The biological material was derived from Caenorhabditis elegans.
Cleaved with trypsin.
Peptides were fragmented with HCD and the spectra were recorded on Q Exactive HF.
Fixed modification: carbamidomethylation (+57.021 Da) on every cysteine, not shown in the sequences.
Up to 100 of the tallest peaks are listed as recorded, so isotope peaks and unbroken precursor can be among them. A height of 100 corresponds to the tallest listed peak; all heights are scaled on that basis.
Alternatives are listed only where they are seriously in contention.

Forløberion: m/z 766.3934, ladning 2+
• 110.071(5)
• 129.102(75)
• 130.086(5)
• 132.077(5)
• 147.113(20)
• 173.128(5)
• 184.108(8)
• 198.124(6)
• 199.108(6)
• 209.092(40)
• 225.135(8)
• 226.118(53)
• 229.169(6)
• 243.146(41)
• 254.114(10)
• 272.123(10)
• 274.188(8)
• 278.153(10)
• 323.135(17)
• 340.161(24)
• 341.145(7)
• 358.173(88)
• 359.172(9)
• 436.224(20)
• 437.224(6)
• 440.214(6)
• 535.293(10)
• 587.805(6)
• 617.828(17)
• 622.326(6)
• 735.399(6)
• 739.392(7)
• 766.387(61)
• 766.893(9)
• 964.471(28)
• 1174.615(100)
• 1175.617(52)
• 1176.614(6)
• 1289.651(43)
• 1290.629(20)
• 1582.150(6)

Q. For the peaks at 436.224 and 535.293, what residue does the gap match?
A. Difference 99.069, in line with valine (V) (residue mass 99.068).

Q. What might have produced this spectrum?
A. NKDPLNDTVVSAMK
Match probability: 0.99
Other possibilities: none

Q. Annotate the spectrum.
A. 129.10 [y1-H2O] | 130.09 [y1-NH3] | 147.11 [y1] | 225.14 [b2-H2O] | 226.12 [b2-NH3] | 243.15 [b2] | 278.15 [y2] | 340.16 [b3-H2O] | 341.15 [b3-NH3] | 358.17 [b3] | 359.17 [b3 M+1] | 436.22 [y4] | 437.22 [y4 M+1] | 440.21 [int. DPLN] | 535.29 [y5] | 587.81 [y11^2] | 735.40 [y7] | 964.47 [y9] | 1174.62 [y11] | 1175.62 [y11 M+1] | 1176.61 [y11 M+2] | 1289.65 [y12]

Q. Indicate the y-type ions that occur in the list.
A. y1, y2, y4, y5, y7, y9, y11 and y12.

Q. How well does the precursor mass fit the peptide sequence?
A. The calculated m/z comes out at 766.3929, for an error of +0.7 ppm.

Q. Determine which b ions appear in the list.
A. b2 and b3.